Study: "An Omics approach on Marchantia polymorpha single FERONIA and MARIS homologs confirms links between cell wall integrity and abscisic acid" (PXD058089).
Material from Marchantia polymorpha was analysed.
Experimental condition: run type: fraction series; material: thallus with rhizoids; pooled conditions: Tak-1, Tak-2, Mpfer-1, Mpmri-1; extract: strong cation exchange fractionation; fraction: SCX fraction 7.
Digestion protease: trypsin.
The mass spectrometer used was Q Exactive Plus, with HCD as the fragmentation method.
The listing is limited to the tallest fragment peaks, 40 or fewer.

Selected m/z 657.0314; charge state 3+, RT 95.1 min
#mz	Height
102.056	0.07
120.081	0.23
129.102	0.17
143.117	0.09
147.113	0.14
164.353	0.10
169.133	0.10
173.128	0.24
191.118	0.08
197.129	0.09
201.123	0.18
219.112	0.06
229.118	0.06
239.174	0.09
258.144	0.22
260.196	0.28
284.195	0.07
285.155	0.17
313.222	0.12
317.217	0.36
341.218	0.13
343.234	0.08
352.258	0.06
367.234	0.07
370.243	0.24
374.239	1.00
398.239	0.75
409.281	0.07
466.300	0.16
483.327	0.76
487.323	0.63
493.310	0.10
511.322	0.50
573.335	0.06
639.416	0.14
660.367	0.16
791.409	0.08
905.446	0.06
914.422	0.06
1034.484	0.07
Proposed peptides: {"TVGIPVLGVVENMSGLQQK": 0.90}
PTMs: none | Calculated monoisotopic mass: 1968.0714 Da | Precursor mass error: +0.5 ppm | Bond coverage: 8 of 18 | Protein: Cytosolic Fe-S cluster assembly factor NBP35 (NBP35, A0A176VSU4) | Protein positions: 233-251 | Neutral mass: 1968.072 Da | Residues the ladder does not order: T1-V2, I4-V10, G15-Q18
Peak identities:
147.113  y1 +K
573.335  y5
660.367  y6 +S
791.409  y7 +M
905.446  y8 +N
1034.484  y9 +E
201.123  b2 +TV
258.144  b3 +G
129.102  y1-H2O
173.128  a2
102.056  E immonium